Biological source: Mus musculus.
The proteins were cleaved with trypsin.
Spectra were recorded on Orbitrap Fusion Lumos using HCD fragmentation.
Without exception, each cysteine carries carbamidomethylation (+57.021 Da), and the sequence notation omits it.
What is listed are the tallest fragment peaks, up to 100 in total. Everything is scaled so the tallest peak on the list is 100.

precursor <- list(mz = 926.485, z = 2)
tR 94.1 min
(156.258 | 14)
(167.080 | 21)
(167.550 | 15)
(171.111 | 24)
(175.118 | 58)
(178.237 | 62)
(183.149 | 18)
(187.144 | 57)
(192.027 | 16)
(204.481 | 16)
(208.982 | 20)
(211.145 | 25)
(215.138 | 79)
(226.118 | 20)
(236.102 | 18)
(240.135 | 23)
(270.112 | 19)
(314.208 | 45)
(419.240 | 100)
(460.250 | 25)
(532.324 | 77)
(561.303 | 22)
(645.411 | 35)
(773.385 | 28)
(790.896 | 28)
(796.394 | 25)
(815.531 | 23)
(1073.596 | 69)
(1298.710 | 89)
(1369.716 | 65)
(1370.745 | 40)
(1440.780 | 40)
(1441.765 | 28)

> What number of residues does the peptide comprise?
A total of 17 residues.

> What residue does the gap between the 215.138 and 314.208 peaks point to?
With a residue mass of 99.068, valine (V) matches the gap of 99.070.

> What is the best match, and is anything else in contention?
TIVAAGS(ph)VEEAVILPFR
ID confidence: confident, 99%

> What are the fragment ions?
{"175.12": "y1 +R", "419.24": "y3 +PF", "532.32": "y4 +L", "645.41": "y5 +I", "1073.60": "y9", "215.14": "b2 +TI", "314.21": "b3 +V", "1298.71": "y12-98", "1440.78": "y14-98", "187.14": "a2", "171.11": "int(VA)", "183.15": "int(LP-28)", "211.15": "int(LP)"}

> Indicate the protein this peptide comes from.
SH3 and multiple ankyrin repeat domains protein 2 (Shank2, Q80Z38), residues 999 to 1015.